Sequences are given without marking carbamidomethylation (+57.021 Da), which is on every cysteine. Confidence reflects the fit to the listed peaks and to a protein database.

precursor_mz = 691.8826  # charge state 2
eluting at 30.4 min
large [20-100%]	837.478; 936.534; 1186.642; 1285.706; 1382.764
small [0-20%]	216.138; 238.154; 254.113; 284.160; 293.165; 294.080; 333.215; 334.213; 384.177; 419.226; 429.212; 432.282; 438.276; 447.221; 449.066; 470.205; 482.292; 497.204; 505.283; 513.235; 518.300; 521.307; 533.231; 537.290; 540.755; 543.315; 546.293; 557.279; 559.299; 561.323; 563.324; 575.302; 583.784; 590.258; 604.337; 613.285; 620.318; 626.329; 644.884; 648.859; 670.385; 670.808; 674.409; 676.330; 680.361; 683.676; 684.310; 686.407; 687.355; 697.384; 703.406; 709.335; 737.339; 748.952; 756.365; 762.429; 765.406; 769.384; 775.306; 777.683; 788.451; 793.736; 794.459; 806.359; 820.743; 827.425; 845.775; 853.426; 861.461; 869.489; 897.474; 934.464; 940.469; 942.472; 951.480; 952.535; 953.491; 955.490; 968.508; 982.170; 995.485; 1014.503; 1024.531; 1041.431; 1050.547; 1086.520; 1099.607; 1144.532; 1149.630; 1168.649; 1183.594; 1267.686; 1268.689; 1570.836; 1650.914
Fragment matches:
ion	m/z
y3	333.215
y4	432.282
y5	561.323
y6	674.409
y7	837.478
y8	936.534
y9	1099.607
y10	1186.642
y11	1285.706
b3	284.160
b4	447.221
b5	546.293
b8	951.480
b9	1050.547
b10	1149.630
y2-18	216.138
y5-18	543.315
y11-18	1267.686
y11-17	1268.689
b4-18	429.212
a4	419.226
a5	518.300
parent	1382.764
int. SYVY	513.235
Best hit: PVSYVYLEVVSK (almost certain, 99%)
Mods: none
Formula: C66H103N13O19
Monoisotopic mass: 1381.7493 Da
Matched intensity: 57%
Backbone bonds with an ion: 10 of 11
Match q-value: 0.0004
Taxon: Homo sapiens
Cleavage: one end was not made by the enzyme

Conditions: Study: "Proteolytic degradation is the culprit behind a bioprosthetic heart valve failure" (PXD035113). Organism: Homo sapiens. Digestion enzyme: trypsin. Which instrument? maXis.